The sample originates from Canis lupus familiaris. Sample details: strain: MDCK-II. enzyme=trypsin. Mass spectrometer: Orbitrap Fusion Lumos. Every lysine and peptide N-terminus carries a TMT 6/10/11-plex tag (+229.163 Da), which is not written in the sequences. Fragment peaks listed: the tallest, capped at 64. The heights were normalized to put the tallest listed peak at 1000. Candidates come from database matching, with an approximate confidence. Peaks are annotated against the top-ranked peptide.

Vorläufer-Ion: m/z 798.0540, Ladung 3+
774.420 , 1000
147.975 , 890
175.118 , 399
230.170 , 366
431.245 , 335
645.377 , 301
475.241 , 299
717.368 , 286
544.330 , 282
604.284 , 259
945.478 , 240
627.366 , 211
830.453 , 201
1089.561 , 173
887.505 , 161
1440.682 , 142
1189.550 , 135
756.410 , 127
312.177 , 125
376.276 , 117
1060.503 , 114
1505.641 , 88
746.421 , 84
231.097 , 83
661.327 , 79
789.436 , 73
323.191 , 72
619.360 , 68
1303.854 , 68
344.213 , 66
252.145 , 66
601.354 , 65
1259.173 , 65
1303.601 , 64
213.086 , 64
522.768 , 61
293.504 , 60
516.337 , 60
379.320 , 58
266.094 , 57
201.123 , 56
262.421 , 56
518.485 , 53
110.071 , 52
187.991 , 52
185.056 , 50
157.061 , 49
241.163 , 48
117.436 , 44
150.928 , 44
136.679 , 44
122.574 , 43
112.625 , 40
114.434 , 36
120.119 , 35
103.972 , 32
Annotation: 175.118 -> y1 +R, 312.177 -> y2 +H, 475.241 -> y3 +Y, 604.284 -> y4 +E, 717.368 -> y5 +L, 830.453 -> y6 +L, 945.478 -> y7 +D, 1060.503 -> y8 +D, 1189.550 -> y9 +E, 1303.601 -> y10 +N, 1505.641 -> y12 +SD, 344.213 -> b1 +N, 431.245 -> b2 +S, 544.330 -> b3 +I, 645.377 -> b4 +T, 774.420 -> b5 +E, 887.505 -> b6 +I, 1089.561 -> b8 +SD, 627.366 -> b4-H2O, 756.410 -> b5-H2O, 516.337 -> a3, 746.421 -> a5, 201.123 -> internal SI, 213.086 -> internal TE-H2O, 231.097 -> internal TE, 110.071 -> imm. H, 230.170 -> tag ion
First choice: NSITEISDNEDDLLEYHR
Est. probability: 0.99
Mods: only the fixed ones; Chemical formula: C98[13C]4H159N26[15N]O39; Monoisotopic mass: 2391.1393 Da; Precursor mass error: +0.4 ppm; Matched intensity: 69%; Cleavages seen: 16 of 17; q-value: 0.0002; Observed mass: 2391.140 Da; Order not shown by the fragments: S7-D8